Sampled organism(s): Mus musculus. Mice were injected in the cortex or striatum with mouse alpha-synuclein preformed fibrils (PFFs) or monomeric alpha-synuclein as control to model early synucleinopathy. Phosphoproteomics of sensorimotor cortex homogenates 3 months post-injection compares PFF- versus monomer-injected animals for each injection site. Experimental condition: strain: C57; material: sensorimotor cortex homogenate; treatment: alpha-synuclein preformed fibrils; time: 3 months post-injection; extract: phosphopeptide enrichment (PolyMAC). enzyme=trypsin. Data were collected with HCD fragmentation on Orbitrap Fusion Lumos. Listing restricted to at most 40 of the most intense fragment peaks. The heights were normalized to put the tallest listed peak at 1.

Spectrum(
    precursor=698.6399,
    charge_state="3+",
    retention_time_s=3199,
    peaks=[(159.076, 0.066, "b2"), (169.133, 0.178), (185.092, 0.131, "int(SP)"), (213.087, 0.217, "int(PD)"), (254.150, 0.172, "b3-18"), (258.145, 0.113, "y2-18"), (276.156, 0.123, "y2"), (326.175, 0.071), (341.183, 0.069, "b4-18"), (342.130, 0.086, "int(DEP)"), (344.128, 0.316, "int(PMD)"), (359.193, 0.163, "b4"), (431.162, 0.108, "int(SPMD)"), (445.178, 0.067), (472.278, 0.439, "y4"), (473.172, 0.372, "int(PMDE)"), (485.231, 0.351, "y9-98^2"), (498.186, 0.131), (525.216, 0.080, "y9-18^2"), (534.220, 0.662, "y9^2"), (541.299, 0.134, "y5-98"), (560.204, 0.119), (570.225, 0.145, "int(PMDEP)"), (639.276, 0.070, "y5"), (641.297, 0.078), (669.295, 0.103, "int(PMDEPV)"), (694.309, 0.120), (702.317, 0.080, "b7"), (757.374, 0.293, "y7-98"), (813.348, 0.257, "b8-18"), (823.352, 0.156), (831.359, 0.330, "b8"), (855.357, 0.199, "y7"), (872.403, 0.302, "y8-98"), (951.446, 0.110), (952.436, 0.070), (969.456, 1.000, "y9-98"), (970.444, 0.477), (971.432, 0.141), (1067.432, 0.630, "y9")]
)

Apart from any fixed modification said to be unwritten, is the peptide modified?
Yes, phosphorylation on S15.

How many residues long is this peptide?
19 residues long.

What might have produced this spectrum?
1. ASLSPMDEPVPDSES[+79.9663]PVEK (99%)